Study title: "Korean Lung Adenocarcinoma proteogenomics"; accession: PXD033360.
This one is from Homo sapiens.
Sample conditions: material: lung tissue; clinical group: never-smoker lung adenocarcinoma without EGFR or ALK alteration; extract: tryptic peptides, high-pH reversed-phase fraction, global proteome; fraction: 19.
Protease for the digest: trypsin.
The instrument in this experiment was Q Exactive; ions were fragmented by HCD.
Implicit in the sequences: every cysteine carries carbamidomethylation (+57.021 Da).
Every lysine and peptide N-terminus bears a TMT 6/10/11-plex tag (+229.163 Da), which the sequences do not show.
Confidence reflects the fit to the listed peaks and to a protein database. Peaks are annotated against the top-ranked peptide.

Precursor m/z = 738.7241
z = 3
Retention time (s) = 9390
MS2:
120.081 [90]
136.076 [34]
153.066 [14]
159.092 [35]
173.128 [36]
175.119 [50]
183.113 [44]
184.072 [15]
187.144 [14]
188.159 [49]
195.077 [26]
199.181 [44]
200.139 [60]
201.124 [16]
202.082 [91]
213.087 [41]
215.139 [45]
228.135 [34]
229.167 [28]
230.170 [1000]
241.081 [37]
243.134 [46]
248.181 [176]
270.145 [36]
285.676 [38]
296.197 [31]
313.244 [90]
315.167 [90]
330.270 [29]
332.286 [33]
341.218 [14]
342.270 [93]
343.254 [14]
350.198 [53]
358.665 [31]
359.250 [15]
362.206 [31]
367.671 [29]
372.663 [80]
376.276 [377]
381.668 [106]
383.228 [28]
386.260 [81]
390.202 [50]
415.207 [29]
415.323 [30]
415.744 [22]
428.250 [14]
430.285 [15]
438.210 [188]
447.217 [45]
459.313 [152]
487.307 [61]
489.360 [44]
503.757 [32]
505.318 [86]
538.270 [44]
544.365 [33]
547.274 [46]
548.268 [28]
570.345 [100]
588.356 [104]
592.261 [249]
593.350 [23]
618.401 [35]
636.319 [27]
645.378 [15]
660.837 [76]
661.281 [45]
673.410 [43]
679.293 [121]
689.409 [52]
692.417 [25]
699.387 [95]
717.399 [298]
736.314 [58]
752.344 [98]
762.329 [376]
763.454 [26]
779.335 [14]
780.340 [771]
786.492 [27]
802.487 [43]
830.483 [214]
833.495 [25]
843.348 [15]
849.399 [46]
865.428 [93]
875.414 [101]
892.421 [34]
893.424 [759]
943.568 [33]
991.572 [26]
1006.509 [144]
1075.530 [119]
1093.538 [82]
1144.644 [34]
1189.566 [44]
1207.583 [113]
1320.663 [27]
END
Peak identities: {"376.28": "y1", "390.20": "b1", "592.26": "b3", "679.29": "b4", "780.34": "b5", "893.42": "b6", "1006.51": "b7", "1093.54": "b8", "1207.58": "b9", "1320.66": "b10", "359.25": "y1-NH3", "459.31": "y2-CH4SO", "588.36": "y3-CH4SO", "717.40": "y4-CH4SO", "830.48": "y5-CH4SO", "943.57": "y6-CH4SO", "1144.64": "y8-CH4SO", "661.28": "b4-H2O", "762.33": "b5-H2O", "875.41": "b6-H2O", "1075.53": "b8-H2O", "1189.57": "b9-H2O", "362.21": "a1", "752.34": "a5", "865.43": "a6", "315.17": "int(LSN)", "341.22": "int(NLL)", "428.25": "int(LLSN)", "230.17": "cleaved tag"}
Top hit: CSDSTLLSNLLEEM[+15.9949]K (0.65); CSDSTLLSNLLEM[+15.9949]EK (0.20)
Precursor neutral mass: 2213.150 Da